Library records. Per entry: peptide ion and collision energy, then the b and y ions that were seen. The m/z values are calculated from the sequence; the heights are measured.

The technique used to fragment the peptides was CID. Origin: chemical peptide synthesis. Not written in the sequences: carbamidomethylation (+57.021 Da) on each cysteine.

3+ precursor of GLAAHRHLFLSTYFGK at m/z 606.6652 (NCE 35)
824.441 : 100 = y14²⁺
502.283 : 81 = b9²⁺
753.404 : 69 = y12²⁺
788.923 : 55 = y13²⁺
428.749 : 52 = b8²⁺
815.430 : 48 = y7
962.498 : 48 = y8
702.346 : 39 = y6
807.931 : 28 = b14²⁺
684.875 : 28 = y11²⁺
836.441 : 27 = b15²⁺
743.406 : 24 = b7
734.396 : 20 = b13²⁺
372.207 : 19 = b7²⁺
514.266 : 9 = y4
615.314 : 9 = y5
351.203 : 9 = y3
242.150 : 8 = b3
450.246 : 8 = b5
652.865 : 8 = b12²⁺
1075.582 : 8 = y9
538.295 : 6 = y9²⁺
204.134 : 5 = y2
856.490 : 4 = b8
313.187 : 4 = b4
1003.558 : 3 = b9
481.753 : 2 = y8²⁺
408.219 : 2 = y7²⁺
308.160 : 2 = y5²⁺
1212.641 : 2 = y10
1116.642 : 2 = b10
602.341 : 1 = b11²⁺
171.113 : 1 = b2
176.105 : 1 = y3²⁺
1467.786 : 1 = b13
606.347 : 1 = b6
1304.722 : 1 = b12
1203.675 : 1 = b11

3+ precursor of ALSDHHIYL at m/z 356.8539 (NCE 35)
469.230 : 100 = b8²⁺
442.717 : 71 = y7²⁺
341.687 : 18 = y5²⁺
132.102 : 15 = y1
499.259 : 13 = y8²⁺
387.698 : 11 = b7²⁺
185.128 : 9 = b2
295.165 : 5 = y2
272.160 : 3 = b3
774.389 : 2 = b7
661.305 : 2 = b6
331.156 : 1 = b6²⁺
399.201 : 1 = y6²⁺
545.308 : 1 = y4
408.249 : 1 = y3
387.187 : 1 = b4
524.246 : 1 = b5
273.158 : 1 = y4²⁺
682.367 : 1 = y5
797.394 : 1 = y6

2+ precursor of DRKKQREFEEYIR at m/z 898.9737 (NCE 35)
841.460 : 100 = y12²⁺
811.918 : 28 = b12²⁺
812.485 : 28 = b6
580.309 : 10 = y4
763.410 : 9 = y11²⁺
856.420 : 8 = y6
451.266 : 6 = y3
985.463 : 4 = y7
1217.639 : 3 = b9
1622.828 : 3 = b12
755.376 : 3 = b11²⁺
673.844 : 2 = b10²⁺
1346.681 : 2 = b10
609.323 : 2 = b9²⁺
1397.717 : 2 = y10
400.230 : 1 = b3
709.352 : 1 = y5
1509.745 : 1 = b11
1088.596 : 1 = b8
1525.812 : 1 = y11
471.267 : 1 = b7²⁺
941.528 : 1 = b7
699.362 : 1 = y10²⁺
635.315 : 1 = y9²⁺
656.384 : 1 = b5
528.325 : 1 = b4
1141.564 : 1 = y8
1269.622 : 1 = y9
272.135 : 1 = b2
493.235 : 1 = y7²⁺
288.203 : 1 = y2

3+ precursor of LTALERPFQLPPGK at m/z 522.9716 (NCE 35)
676.888 : 100 = y12²⁺
584.827 : 21 = y10²⁺
641.369 : 19 = y11²⁺
585.338 : 18 = b10²⁺
727.412 : 16 = y13²⁺
215.139 : 13 = b2
511.324 : 9 = y5
633.864 : 6 = b11²⁺
684.404 : 6 = b6
398.240 : 5 = y4
399.260 : 4 = b4
528.795 : 3 = b9²⁺
286.176 : 2 = b3
442.255 : 2 = y8²⁺
710.901 : 2 = b13²⁺
464.766 : 2 = b8²⁺
682.390 : 1 = b12²⁺
639.382 : 1 = y6
199.624 : 1 = y4²⁺
883.504 : 1 = y8
301.187 : 1 = y3
342.706 : 1 = b6²⁺
391.232 : 1 = b7²⁺
320.195 : 1 = y6²⁺
786.451 : 1 = y7
256.166 : 1 = y5²⁺
393.729 : 1 = y7²⁺
1056.584 : 1 = b9
204.134 : 1 = y2
928.525 : 1 = b8
1169.668 : 1 = b10
1039.605 : 1 = y9
147.113 : 1 = y1
520.306 : 1 = y9²⁺
781.457 : 1 = b7
151.097 : 1 = y3²⁺
1168.647 : 1 = y10
1266.720 : 1 = b11

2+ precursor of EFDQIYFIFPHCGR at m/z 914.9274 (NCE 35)
626.283 : 100 = y5
773.351 : 97 = y6
1196.567 : 56 = y9
1033.504 : 38 = y8
886.435 : 29 = y7
1056.504 : 26 = b8
1203.572 : 18 = b9
719.346 : 11 = b11²⁺
719.358 : 11 = y11²⁺
943.420 : 11 = b7
776.872 : 10 = y12²⁺
796.351 : 8 = b6
633.288 : 8 = b5
1309.651 : 6 = y10
392.145 : 5 = b3
392.171 : 5 = y3
850.406 : 5 = y13²⁺
529.230 : 4 = y4
520.204 : 4 = b4
1437.684 : 4 = b11
1437.710 : 4 = y11
1597.714 : 2 = b12
517.255 : 2 = y8²⁺
655.329 : 1 = y10²⁺
277.118 : 1 = b2
1300.625 : 1 = b10
1654.736 : 1 = b13
799.361 : 1 = b12²⁺
1552.737 : 1 = y12
1699.805 : 1 = y13

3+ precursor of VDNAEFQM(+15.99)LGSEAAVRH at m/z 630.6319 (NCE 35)
745.856 : 100 = y13²⁺
838.396 : 93 = y15²⁺
681.335 : 77 = y12²⁺
781.375 : 47 = y14²⁺
895.910 : 47 = y16²⁺
607.801 : 18 = y11²⁺
867.909 : 12 = b16²⁺
682.363 : 12 = y6
553.320 : 11 = y5
543.772 : 9 = y10²⁺
400.183 : 7 = b4
529.225 : 7 = b5
329.146 : 6 = b3
215.103 : 5 = b2
482.283 : 5 = y4
312.178 : 4 = y2
826.417 : 4 = y8
413.712 : 4 = y8²⁺
411.246 : 3 = y3
769.395 : 3 = y7
385.201 : 2 = y7²⁺
676.294 : 2 = b6
804.352 : 2 = b7
470.254 : 2 = y9²⁺
951.388 : 2 = b8
277.164 : 1 = y5²⁺
939.501 : 1 = y9
1064.472 : 1 = b9
1121.493 : 1 = b10
1337.568 : 1 = b12
1086.536 : 1 = y10
1408.605 : 1 = b13
1208.525 : 1 = b11
1479.642 : 1 = b14
341.685 : 1 = y6²⁺
206.127 : 1 = y3²⁺
1578.710 : 1 = b15
1361.663 : 1 = y12
1561.743 : 1 = y14
1490.706 : 1 = y13
1214.595 : 1 = y11

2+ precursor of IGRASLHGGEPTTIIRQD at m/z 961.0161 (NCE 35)
943.521 : 100 = y8
894.497 : 92 = b17²⁺
830.468 : 62 = b16²⁺
978.512 : 59 = b10
1186.606 : 24 = y11
735.426 : 15 = b7
875.963 : 13 = y16²⁺
1323.665 : 12 = y12
849.469 : 10 = b9
695.875 : 10 = b14²⁺
1390.744 : 10 = b14
1594.818 : 8 = y15
752.418 : 7 = b15²⁺
1503.828 : 7 = b15
846.468 : 7 = y7
1129.585 : 7 = y10
792.448 : 6 = b8
598.367 : 6 = b6
639.333 : 5 = b13²⁺
1436.749 : 5 = y13
745.420 : 4 = y6
531.289 : 4 = y4
1523.781 : 4 = y14
644.373 : 4 = y5
1659.929 : 4 = b16
489.759 : 4 = b10²⁺
1072.563 : 3 = y9
662.336 : 3 = y12²⁺
418.204 : 3 = y3
327.214 : 3 = b3
1176.612 : 3 = b12
485.283 : 3 = b5
398.251 : 2 = b4
1277.660 : 2 = b13
538.286 : 2 = b11²⁺
797.913 : 2 = y15²⁺
1075.564 : 1 = b11
565.296 : 1 = y10²⁺
588.810 : 1 = b12²⁺
762.394 : 1 = y14²⁺
425.238 : 1 = b9²⁺